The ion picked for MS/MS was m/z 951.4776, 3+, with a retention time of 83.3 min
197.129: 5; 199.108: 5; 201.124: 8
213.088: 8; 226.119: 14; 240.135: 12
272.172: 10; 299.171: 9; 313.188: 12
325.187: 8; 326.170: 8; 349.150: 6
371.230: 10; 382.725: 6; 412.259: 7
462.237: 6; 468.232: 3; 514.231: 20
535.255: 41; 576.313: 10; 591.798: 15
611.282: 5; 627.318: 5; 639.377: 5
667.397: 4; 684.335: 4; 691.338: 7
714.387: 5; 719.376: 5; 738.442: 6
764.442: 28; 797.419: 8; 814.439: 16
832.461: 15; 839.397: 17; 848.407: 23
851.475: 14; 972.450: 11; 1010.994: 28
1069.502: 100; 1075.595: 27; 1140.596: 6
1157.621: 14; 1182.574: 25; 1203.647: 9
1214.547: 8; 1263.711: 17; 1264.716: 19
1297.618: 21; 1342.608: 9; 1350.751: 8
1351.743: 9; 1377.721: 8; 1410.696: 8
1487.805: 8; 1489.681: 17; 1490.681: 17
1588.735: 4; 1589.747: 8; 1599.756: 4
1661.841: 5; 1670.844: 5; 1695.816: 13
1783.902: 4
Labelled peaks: 201.12 -> internal LS; 213.09 -> internal PD; 240.14 -> b2-H2O; 326.17 -> internal LPD; 349.15 -> internal SNF; 371.23 -> b3; 462.24 -> internal LSNF; 514.23 -> internal PGMID; 535.26 -> y10++; 576.31 -> y5; 591.80 -> y11++; 611.28 -> internal PDLPGM; 627.32 -> internal PGMIDL; 691.34 -> y6; 719.38 -> b6; 814.44 -> b7-H2O; 832.46 -> b7; 839.40 -> y16-H2O++; 848.41 -> y16++; 972.45 -> y9; 1010.99 -> y19++; 1069.50 -> y10; 1140.60 -> b10-NH3; 1157.62 -> b10; 1182.57 -> y11; 1297.62 -> y12; 1410.70 -> y13; 1670.84 -> b15; 1695.82 -> y16
Possible identities:
1. EKLSNFLPDLPGMIDLPGSHDNSSLR | 0.90
Modifications: none | Elemental formula: C124H198N34O41S | Calculated mass: 2851.4174 Da | Mass error: -2.3 ppm | Explained intensity: 59% | Source protein: Mediator of RNA polymerase II transcription subunit 19 (Med19, Q8C1S0) | Species: Mus musculus | Precursor neutral mass: 2851.411 Da | Order taken from the database: E1-L3, S4-F6, P8-L10, P11-M13, G18-H20, N22-R26

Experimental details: Sampled organism(s): Mus musculus. Protein cleavage by trypsin. Spectra were recorded on Q Exactive HF-X using HCD fragmentation.